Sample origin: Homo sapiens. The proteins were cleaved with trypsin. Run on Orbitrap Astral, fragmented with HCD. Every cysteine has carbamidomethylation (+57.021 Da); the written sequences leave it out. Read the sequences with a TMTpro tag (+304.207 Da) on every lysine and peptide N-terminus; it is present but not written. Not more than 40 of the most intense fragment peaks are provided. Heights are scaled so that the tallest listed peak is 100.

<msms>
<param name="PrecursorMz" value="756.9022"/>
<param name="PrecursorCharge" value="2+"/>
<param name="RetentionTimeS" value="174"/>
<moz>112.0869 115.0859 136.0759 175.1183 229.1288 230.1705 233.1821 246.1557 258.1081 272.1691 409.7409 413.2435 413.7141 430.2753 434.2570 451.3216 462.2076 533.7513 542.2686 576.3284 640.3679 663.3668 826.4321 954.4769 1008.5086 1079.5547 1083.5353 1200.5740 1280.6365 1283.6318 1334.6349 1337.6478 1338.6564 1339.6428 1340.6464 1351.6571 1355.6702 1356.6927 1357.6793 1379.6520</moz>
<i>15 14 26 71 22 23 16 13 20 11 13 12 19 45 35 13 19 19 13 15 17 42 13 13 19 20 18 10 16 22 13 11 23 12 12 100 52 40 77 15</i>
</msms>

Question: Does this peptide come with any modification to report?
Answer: No.

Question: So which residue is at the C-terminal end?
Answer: R, arginine.

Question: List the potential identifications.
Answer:
* EAASYQEALAR (confident, 99%)

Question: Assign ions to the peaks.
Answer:
  112.0869 R-NH3 immonium
  136.0759 Y immonium
  175.1183 y1
  229.1288 y2-NH3
  246.1557 y2
  413.2435 y4-NH3
  430.2753 y4
  434.2570 b1
  576.3284 b3
  663.3668 b4
  826.4321 b5
  954.4769 b6
  1008.5086 y9
  1079.5547 y10
  1083.5353 b7

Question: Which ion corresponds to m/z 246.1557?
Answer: Peak at m/z 246.1557, assigned y2: the last 2 residues (AR), charge 1+.

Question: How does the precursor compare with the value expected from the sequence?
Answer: The error is -0.4 ppm, given a calculated m/z of 756.9025.

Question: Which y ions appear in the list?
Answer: y1, y2, y4, y9 and y10.